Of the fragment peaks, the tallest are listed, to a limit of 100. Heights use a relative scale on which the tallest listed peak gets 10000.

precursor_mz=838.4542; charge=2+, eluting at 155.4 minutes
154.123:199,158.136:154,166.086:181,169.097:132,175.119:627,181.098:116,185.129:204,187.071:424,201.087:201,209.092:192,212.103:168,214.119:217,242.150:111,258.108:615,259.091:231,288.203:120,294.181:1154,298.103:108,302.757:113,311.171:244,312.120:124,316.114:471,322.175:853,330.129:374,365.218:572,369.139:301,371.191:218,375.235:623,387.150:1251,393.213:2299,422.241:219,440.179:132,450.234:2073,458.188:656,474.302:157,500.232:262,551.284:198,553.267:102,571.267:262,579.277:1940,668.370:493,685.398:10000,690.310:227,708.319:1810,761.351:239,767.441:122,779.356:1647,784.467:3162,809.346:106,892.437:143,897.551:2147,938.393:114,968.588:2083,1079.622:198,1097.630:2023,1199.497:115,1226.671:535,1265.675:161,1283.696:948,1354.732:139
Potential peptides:
1. (-17.03)-QPIAGEEALVPNVSLR, 99%
PTMs: cyclisation to pyroglutamate on the N-terminus | Elemental formula: C74H122N20O24 | Theoretical neutral mass: 1674.8941 Da | Precursor mass error: -0.1 ppm | Bonds covered: 13 of 15 | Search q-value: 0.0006 | Observed mass: 1674.894 Da
Peaks accounted for: 175.119 y1; 181.098 a2; 185.129 internal-IA; 187.071 internal-GE; 201.087 internal-EA; 209.092 b2; 212.103 internal-PN; 214.119 internal-NV; 242.150 internal-IAG; 258.108 internal-AGE; 259.091 internal-EE; 288.203 y2; 294.181 a3; 298.103 internal-GEE-H2O; 311.171 internal-VPN; 312.120 internal-EEA-H2O; 316.114 internal-GEE; 322.175 b3; 330.129 internal-EEA; 365.218 a4; 371.191 internal-IAGE; 375.235 y3; 387.150 internal-AGEE; 393.213 b4; 422.241 a5; 450.234 b5; 474.302 y4; 551.284 a6; 579.277 b6; 668.370 y6-NH3; 685.398 y6; 690.310 b7-H2O; 708.319 b7; 761.351 b8-H2O; 767.441 y7-NH3; 779.356 b8; 784.467 y7; 892.437 b9; 897.551 y8; 968.588 y9; 1079.622 y10-H2O; 1097.630 y10; 1226.671 y11; 1265.675 y12-H2O; 1283.696 y12; 1354.732 y13

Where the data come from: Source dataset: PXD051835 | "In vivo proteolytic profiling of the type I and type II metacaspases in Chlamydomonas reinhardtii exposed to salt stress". Source organism: Chlamydomonas reinhardtii. Sample conditions: material: cells; extract: N-terminal peptides enriched by strong cation exchange; mix: wild type (light label) and metacaspase mutant (heavy label). Protease for the digest: trypsin. Peptides were fragmented with HCD and the spectra were recorded on Q Exactive HF.